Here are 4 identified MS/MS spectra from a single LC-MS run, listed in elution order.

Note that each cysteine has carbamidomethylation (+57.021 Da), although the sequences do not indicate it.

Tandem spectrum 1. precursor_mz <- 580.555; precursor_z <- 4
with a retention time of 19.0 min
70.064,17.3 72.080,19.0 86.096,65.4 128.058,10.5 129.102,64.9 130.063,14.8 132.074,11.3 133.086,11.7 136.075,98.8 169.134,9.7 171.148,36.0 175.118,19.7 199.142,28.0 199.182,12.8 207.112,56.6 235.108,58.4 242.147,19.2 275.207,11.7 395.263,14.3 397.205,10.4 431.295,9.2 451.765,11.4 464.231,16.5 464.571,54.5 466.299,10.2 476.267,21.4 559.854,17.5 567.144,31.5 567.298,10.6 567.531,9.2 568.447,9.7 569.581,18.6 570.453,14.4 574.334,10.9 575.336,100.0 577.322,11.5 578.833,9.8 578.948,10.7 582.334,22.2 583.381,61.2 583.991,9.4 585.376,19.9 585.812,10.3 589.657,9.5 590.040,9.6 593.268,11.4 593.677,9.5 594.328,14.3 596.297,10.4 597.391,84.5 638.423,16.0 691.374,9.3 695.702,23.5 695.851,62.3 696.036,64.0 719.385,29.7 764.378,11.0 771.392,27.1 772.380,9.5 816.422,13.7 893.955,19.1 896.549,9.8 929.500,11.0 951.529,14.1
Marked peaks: {"y1": 175.118, "y12^2": 695.851, "y12^3": 464.231, "y16^2": 893.955, "y16^3": 596.297, "y19^3": 695.702, "y20^3": 719.385, "b2": 235.108, "b8": 816.422, "b9": 929.500, "a2": 207.112, "internal AGL": 242.147, "internal PGEL": 397.205, "P immonium": 70.064, "L/I immonium": 86.096, "Y immonium": 136.075}
Interpretation: YAGLKPGELPTCESLKDTIAR (prob. 0.90)
Modified residues: only the fixed ones
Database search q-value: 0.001
Taxon: Equus caballus
Measured neutral mass: 2318.191 Da

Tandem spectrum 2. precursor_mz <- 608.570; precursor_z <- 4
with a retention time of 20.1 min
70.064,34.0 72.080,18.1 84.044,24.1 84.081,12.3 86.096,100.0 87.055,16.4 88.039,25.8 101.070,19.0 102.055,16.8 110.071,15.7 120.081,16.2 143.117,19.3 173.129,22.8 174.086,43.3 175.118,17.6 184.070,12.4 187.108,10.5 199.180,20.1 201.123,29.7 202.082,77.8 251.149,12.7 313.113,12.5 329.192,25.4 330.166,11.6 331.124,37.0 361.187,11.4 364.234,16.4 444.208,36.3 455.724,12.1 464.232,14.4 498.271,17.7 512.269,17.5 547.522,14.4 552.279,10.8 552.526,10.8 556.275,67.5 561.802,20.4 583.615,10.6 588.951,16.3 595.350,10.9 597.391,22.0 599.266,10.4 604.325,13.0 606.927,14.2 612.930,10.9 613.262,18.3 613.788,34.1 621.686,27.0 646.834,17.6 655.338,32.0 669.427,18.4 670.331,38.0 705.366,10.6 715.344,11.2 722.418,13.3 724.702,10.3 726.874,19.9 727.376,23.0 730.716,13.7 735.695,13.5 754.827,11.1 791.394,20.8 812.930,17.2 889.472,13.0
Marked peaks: {"y1": 175.118, "y3": 361.187, "y8": 889.472, "y11^2": 655.338, "y19^3": 735.695, "b3": 364.234, "b8^2": 455.724, "b9^2": 512.269, "b10^2": 561.802, "y11-17^2": 646.834, "a2": 199.180, "P immonium": 70.064, "V immonium": 72.080, "Q-17 immonium": 84.044, "K-17 immonium": 84.081, "L/I immonium": 86.096, "D immonium": 88.039, "Q immonium": 101.070, "H immonium": 110.071}
Interpretation: LLHGMKDDIVPWHTSLQVADR (prob. 0.90)
Modified residues: none
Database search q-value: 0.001
Measured neutral mass: 2430.251 Da

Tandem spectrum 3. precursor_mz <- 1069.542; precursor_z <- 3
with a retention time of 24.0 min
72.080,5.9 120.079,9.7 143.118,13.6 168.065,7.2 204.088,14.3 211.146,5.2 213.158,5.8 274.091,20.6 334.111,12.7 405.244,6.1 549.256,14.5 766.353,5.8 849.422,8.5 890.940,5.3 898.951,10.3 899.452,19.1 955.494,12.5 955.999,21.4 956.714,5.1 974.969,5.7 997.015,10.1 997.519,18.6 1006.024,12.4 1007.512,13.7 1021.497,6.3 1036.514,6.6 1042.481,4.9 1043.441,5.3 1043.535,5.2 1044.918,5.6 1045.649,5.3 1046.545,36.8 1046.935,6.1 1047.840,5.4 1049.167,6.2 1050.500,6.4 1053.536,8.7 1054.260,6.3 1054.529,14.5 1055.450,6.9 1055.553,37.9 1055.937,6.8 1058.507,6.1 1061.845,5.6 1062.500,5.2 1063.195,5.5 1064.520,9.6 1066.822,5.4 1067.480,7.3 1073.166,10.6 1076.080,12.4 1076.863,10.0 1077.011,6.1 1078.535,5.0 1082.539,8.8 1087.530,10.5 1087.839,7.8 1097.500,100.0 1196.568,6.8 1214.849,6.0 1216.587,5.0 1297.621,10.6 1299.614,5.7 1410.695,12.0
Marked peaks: {"y6": 766.353, "y9": 1097.500, "y9^2": 549.256, "y10": 1196.568, "y11": 1297.621, "y12": 1410.695, "b9": 1021.497, "b10": 1078.535, "b16^2": 849.422, "b17^2": 898.951, "b18^2": 955.494, "b19^2": 1006.024, "b20^2": 1055.553, "b19-18^2": 997.015, "b19-17^2": 997.519, "b20-18^2": 1046.545, "internal VI": 213.158, "V immonium": 72.080, "F immonium": 120.079, "b17^2 M+1": 899.452, "b18^2 M+1": 955.999}
Interpretation: MKETAEAFLGHPVTNAVITVPAYFNDSQR (prob. 0.90)
Modified residues: none
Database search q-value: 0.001
Taxon: Equus caballus
Measured neutral mass: 3205.604 Da

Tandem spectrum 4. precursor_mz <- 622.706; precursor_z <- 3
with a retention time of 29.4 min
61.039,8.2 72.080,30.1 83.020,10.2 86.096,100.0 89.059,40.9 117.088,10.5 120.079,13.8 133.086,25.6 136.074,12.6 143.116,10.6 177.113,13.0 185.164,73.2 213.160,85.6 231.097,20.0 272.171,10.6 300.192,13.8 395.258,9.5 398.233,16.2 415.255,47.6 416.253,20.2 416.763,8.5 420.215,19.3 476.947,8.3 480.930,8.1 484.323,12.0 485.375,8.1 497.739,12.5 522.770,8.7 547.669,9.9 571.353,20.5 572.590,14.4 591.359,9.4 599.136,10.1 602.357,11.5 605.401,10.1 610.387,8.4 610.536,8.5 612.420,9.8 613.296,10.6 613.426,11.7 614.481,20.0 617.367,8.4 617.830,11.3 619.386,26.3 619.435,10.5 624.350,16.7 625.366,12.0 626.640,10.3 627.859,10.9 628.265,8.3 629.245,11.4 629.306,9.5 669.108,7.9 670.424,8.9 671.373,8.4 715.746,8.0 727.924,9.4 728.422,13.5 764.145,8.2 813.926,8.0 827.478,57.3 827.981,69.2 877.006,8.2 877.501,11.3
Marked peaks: {"y2": 272.171, "y4": 484.323, "y5": 571.353, "y6": 670.424, "y15^2": 827.478, "y16^2": 877.006, "b2": 213.160, "b3": 300.192, "b4-18": 395.258, "a2": 185.164, "V immonium": 72.080, "L/I immonium": 86.096, "y15^2 M+1": 827.981, "y16^2 M+1": 877.501}
Interpretation: LVSIIDQIDKAVSVIPR (prob. 0.90)
Modified residues: none
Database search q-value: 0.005
Taxon: Equus caballus
Measured neutral mass: 1865.096 Da

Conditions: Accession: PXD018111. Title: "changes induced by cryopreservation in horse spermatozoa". The sample was taken from Equus caballus. Experimental condition: material: spermatozoa; method: UHPLC-Q-TOF MS/MS, positive mode. The proteins underwent trypsin digestion. Fragmentation method: CID.